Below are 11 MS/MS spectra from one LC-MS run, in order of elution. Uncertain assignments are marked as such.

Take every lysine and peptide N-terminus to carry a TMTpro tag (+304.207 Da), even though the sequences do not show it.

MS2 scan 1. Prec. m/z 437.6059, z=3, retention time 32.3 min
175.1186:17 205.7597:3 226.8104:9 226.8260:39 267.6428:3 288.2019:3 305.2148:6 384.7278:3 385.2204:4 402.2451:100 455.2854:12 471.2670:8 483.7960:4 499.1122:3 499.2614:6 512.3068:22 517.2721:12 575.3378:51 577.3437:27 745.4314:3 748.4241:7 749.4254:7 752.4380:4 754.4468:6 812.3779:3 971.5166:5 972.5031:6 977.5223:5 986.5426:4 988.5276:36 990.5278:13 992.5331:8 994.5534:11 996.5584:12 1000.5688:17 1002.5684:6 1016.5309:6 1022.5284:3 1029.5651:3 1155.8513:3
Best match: GKN(deam)GGIR (99%)
Ion assignments:
mz,ion
175.1186,y1
288.2019,y2
402.2451,y4
517.2721,y5
455.2854,b3^2
483.7960,b4^2
512.3068,b5^2
385.2204,y4-NH3
305.2148,tag ion

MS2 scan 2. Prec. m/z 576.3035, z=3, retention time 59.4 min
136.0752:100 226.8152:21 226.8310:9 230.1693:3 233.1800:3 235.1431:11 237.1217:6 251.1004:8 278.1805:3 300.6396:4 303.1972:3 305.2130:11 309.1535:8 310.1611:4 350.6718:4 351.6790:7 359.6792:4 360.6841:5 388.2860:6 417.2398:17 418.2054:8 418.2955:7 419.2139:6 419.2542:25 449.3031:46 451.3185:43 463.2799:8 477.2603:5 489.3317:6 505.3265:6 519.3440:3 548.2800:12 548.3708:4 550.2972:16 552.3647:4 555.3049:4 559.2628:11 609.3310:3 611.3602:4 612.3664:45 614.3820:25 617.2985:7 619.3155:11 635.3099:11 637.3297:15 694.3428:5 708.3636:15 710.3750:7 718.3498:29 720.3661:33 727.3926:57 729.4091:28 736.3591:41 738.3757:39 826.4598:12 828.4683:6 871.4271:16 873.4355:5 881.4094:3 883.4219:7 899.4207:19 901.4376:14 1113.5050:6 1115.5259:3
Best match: NM(ox)S(-h2o)TYVDYK (80%) or NM(ox)ST(-h2o)YVDYK (5%)
Ion assignments, assuming the first:
mz,ion
451.3185,y1
614.3820,y2
729.4091,y3
828.4683,y4
419.2542,b1
635.3099,b3
736.3591,b4
899.4207,b5
1113.5050,b7
548.2800,b2-H2O
617.2985,b3-H2O
718.3498,b4-H2O
881.4094,b5-H2O
708.3636,a4
871.4271,a5
136.0752,Y immonium
305.2130,tag ion

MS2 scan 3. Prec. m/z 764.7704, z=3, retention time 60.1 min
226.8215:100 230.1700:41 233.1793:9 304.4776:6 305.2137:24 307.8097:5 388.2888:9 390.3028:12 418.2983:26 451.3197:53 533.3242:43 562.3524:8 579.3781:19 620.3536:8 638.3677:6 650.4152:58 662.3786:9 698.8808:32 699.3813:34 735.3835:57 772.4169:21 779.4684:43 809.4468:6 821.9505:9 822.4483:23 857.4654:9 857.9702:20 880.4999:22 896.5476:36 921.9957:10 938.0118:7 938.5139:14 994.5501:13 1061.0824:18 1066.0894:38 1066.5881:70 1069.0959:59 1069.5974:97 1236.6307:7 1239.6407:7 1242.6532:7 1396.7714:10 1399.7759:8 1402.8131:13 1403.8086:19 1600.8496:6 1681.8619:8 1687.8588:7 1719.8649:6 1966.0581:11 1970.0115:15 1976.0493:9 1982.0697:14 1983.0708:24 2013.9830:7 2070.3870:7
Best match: LDSN(deam)GGKDFVAQK (99%)
Ion assignments:
mz,ion
451.3197,y1
579.3781,y2
650.4152,y3
896.5476,y5
779.4684,y9^2
880.4999,y11^2
938.0118,y12^2
418.2983,b1
533.3242,b2
620.3536,b3
735.3835,b4
1396.7714,b8
698.8808,b8^2
772.4169,b9^2
821.9505,b10^2
857.4654,b11^2
562.3524,y2-NH3
994.5501,y6-NH3
390.3028,a1
662.3786,int(N(deam)GGK)
305.2137,tag ion
699.3813,b8^2 M+1
938.5139,y12^2 M+1

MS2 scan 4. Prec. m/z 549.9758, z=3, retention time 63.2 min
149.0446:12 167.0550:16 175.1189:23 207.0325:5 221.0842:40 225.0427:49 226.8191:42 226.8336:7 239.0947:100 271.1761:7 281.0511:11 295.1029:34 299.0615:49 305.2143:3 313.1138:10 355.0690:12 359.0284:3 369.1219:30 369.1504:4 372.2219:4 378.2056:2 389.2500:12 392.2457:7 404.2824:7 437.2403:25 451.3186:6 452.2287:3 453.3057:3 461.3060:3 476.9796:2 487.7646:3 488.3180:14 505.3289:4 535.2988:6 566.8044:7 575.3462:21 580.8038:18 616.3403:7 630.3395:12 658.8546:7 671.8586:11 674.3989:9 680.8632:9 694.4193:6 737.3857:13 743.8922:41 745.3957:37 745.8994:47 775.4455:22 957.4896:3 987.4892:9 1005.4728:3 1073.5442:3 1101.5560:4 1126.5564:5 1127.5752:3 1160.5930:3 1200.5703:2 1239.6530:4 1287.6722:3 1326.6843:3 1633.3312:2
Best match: SLRD(-h2o)DTWVTLR (45%) or SLRDD(-h2o)TWVTLR (45%)
Ion assignments, assuming the first:
mz,ion
175.1189,y1
389.2500,y3
488.3180,y4
674.3989,y5
775.4455,y6
987.4892,y8
392.2457,b1
505.3289,b2
437.2403,b5^2
487.7646,b6^2
1160.5930,b7
580.8038,b7^2
630.3395,b8^2
680.8632,b9^2
271.1761,y2-NH3
372.2219,y3-NH3
1126.5564,y9-NH3
1239.6530,y10-NH3
957.4896,b6-NH3
671.8586,b9-H2O^2
369.1504,int(RD(-h2o)D)
305.2143,tag ion

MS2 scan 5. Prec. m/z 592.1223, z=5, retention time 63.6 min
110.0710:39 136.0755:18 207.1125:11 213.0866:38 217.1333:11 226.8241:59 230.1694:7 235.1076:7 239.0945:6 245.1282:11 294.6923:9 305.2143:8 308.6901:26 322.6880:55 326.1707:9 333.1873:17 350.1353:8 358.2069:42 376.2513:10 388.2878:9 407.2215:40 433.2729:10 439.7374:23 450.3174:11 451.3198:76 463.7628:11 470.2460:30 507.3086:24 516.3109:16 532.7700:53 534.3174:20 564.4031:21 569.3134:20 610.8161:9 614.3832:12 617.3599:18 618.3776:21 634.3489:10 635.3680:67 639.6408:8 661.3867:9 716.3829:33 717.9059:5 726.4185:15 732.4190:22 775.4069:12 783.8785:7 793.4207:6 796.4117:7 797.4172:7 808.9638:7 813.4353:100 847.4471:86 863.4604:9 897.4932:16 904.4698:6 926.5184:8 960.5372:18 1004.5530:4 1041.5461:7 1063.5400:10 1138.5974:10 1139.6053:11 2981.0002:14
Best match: TTHAYADVGN(deam)GISEHGLLNHLK (90%)
Ion assignments:
mz,ion
451.3198,y1
564.4031,y2
618.3776,y8^2
726.4185,y10^2
897.4932,y14^2
507.3086,b2
322.6880,b3^2
358.2069,b4^2
439.7374,b5^2
532.7700,b7^2
610.8161,b9^2
717.9059,y10-NH3^2
350.1353,int(YAD)
110.0710,H immonium
136.0755,Y immonium
305.2143,tag ion

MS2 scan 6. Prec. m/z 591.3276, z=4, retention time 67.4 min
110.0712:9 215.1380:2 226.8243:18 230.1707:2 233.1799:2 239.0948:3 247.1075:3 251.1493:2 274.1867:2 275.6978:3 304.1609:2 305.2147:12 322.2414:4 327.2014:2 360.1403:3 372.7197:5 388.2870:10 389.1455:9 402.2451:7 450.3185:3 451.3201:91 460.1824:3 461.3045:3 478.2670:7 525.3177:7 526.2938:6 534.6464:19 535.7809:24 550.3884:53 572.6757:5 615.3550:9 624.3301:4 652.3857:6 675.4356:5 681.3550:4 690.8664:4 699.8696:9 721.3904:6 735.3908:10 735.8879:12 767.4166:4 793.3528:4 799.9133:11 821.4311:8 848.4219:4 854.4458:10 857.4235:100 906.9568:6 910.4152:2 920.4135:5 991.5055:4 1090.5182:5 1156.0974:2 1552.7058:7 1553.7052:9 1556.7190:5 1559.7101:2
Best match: W(kyn)EGITRPYSAEDVVK (90%)
Ion assignments:
mz,ion
451.3201,y1
550.3884,y2
275.6978,y2^2
624.3301,b2
681.3550,b3
526.2938,b6^2
699.8696,b9^2
735.3908,b10^2
799.9133,b11^2
857.4235,b12^2
906.9568,b13^2
690.8664,b9-H2O^2
848.4219,b12-H2O^2
215.1380,int(IT)
305.2147,tag ion
735.8879,b10^2 M+1

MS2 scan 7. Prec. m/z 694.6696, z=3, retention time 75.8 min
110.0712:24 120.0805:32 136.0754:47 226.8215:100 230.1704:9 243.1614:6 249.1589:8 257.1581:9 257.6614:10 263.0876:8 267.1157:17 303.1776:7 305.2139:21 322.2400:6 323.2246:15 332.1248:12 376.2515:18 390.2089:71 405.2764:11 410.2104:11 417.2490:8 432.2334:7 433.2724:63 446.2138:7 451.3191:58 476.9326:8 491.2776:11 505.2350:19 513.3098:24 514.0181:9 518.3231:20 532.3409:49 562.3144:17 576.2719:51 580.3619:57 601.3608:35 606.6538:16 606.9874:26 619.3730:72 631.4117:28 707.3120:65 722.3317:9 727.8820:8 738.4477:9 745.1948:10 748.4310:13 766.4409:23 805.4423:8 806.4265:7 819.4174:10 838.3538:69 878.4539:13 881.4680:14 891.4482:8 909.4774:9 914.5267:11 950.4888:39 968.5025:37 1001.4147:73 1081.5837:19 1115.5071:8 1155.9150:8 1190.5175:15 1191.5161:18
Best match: QVSFN(deam)SIYMMADSGAR (99%)
Ion assignments:
mz,ion
303.1776,y3
390.2089,y4
505.2350,y5
576.2719,y6
707.3120,y7
838.3538,y8
1001.4147,y9
433.2724,b1
532.3409,b2
619.3730,b3
766.4409,b4
881.4680,b5
968.5025,b6
1081.5837,b7
601.3608,b3-H2O
748.4310,b4-H2O
950.4888,b6-H2O
405.2764,a1
738.4477,a4
263.0876,int(MM)
120.0805,F immonium
136.0754,Y immonium
305.2139,tag ion

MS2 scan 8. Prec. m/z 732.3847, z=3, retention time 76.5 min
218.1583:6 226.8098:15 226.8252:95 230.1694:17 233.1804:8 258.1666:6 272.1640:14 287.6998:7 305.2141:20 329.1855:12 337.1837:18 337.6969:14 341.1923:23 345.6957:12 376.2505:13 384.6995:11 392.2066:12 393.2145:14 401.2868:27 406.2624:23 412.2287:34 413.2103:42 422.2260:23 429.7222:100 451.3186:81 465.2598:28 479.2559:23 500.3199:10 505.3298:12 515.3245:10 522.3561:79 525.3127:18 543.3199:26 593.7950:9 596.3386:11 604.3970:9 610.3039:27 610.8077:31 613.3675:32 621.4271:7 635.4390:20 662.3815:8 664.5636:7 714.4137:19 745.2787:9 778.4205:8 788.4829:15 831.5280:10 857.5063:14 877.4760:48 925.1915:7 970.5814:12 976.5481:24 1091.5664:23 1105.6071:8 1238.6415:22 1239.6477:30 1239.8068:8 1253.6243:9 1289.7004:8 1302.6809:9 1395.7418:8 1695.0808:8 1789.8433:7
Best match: unknown

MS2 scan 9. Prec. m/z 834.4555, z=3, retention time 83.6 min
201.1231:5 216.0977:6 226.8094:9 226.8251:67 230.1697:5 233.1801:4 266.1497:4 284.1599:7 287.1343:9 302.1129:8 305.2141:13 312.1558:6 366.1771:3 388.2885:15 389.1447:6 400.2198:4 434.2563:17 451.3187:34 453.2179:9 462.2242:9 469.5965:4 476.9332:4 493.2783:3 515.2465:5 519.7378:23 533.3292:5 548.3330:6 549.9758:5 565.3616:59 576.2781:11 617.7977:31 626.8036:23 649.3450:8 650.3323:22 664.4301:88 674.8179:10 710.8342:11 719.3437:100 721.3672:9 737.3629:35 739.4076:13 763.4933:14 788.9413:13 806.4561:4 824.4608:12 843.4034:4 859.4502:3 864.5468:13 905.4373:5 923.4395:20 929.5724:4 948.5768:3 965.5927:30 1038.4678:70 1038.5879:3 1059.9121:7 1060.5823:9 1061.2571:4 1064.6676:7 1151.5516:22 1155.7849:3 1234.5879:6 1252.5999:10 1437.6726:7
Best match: ESESWDLTNAVTTVVNK (90%)
Ion assignments:
mz,ion
451.3187,y1
565.3616,y2
664.4301,y3
763.4933,y4
864.5468,y5
965.5927,y6
1064.6676,y7
434.2563,b1
650.3323,b3
737.3629,b4
923.4395,b5
1038.4678,b6
1151.5516,b7
1252.5999,b8
1437.6726,b10
548.3330,y2-NH3
905.4373,b5-H2O
1234.5879,b8-H2O
201.1231,int(VT)
216.0977,int(TN)
287.1343,int(TNA)
302.1129,int(WD)
389.1447,int(SWD)
400.2198,int(LTNA)
305.2141,tag ion

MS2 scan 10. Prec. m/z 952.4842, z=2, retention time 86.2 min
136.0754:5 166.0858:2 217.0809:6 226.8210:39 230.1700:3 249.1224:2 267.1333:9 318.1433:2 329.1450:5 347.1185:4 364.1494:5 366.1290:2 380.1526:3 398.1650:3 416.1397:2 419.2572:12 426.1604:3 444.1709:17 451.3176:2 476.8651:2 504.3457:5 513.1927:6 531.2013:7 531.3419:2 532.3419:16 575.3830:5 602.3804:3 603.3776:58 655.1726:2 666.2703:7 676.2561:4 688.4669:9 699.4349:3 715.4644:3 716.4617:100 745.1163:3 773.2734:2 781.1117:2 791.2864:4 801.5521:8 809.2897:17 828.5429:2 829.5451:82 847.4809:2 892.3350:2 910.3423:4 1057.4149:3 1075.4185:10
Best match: NLALLPSGSDSYDTF (99%)
Ion assignments:
mz,ion
166.0858,y1
267.1333,y2
1075.4185,y10
419.2572,b1
532.3419,b2
603.3776,b3
716.4617,b4
829.5451,b5
249.1224,y2-H2O
364.1494,y3-H2O
1057.4149,y10-H2O
699.4349,b4-NH3
504.3457,a2
575.3830,a3
688.4669,a4
801.5521,a5
217.0809,int(DT)
329.1450,int(PSGS)
347.1185,int(SGSD)
366.1290,int(DSY)
444.1709,int(PSGSD)
531.2013,int(PSGSDS)
136.0754,Y immonium

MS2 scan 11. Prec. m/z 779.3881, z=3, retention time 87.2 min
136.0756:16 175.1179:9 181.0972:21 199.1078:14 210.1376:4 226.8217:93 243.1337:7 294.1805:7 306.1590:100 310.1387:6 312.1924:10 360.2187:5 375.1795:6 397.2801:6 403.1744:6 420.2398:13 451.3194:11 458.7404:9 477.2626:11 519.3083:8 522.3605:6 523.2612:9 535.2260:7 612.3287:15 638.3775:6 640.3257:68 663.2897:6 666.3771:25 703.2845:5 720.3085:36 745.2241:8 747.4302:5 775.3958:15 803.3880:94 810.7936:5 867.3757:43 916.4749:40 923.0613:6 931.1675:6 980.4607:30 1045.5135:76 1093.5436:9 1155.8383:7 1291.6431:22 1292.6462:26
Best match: DGYYLEPTILFGQNN(deam)MR (70%) or DGYYLEPTILFGQN(deam)NMR (25%)
Ion assignments, assuming the first:
mz,ion
175.1179,y1
306.1590,y2
535.2260,y4
663.2897,y5
720.3085,y6
867.3757,y7
980.4607,y8
1093.5436,y9
1291.6431,y11
420.2398,b1
477.2626,b2
640.3257,b3
803.3880,b4
916.4749,b5
1045.5135,b6
403.1744,y3-H2O
703.2845,y6-NH3
612.3287,a3
775.3958,a4
181.0972,int(PT-H2O)
199.1078,int(PT)
243.1337,int(LE)
294.1805,int(PTI-H2O)
312.1924,int(PTI)
136.0756,Y immonium
1292.6462,y11 M+1

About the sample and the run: Proteolytic enzyme: trypsin. The mass spectrometer was Orbitrap Fusion Lumos.